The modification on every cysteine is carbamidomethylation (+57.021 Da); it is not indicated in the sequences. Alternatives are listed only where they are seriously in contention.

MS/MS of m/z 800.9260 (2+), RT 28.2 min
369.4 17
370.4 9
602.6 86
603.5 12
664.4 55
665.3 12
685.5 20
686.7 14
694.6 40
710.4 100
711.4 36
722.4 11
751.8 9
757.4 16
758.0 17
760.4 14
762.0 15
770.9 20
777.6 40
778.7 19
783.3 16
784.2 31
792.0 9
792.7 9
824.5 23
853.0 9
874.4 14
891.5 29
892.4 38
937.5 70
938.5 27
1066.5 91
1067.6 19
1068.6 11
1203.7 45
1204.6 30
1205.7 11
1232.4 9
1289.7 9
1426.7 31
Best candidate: VNALHELNPMLGHR
Estimated probability: 99%
Runners-up: none found
Modified residues: none
Matched intensity: 77%
Cleavages seen: 10 of 13
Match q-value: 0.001
Protein: Pyruvate, phosphate dikinase (Tb11.02.4150, Q385E1)
Measured neutral mass: 1599.837 Da
Matched peaks: 369.4 [y(3)]; 710.4 [y(6)]; 824.5 [y(7)]; 937.5 [y(8)]; 1066.5 [y(9)]; 1203.7 [y(10)]; 602.6 [y(10)²⁺]; 694.6 [y(12)²⁺]; 751.8 [y(13)²⁺]; 664.4 [b(6)]; 777.6 [b(7)]; 891.5 [b(8)]; 1289.7 [b(12)]; 1426.7 [b(13)]; 685.5 [y(12)-H2O²⁺]; 760.4 [b(7)-NH3]; 874.4 [b(8)-NH3]; 792.0 [p-H2O²⁺]; 665.3 [b(6)+i]; 711.4 [y(6)+i]; 778.7 [b(7)+i]; 938.5 [y(8)+i]; 1067.6 [y(9)+i]; 1204.6 [y(10)+i]

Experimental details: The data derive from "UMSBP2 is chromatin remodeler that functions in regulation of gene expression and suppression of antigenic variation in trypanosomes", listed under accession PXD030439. Species: Trypanosoma brucei. Conditions of this sample: material: cell lysate; treatment: affinity pull-down with TbUMSBP2 bait; extract: high-salt eluate, SDS-PAGE gel band, tryptic digest. The digestion used trypsin. Note that the data were acquired on LTQ Orbitrap with CID fragmentation. The fragment scans are low resolution (about ±0.5 m/z).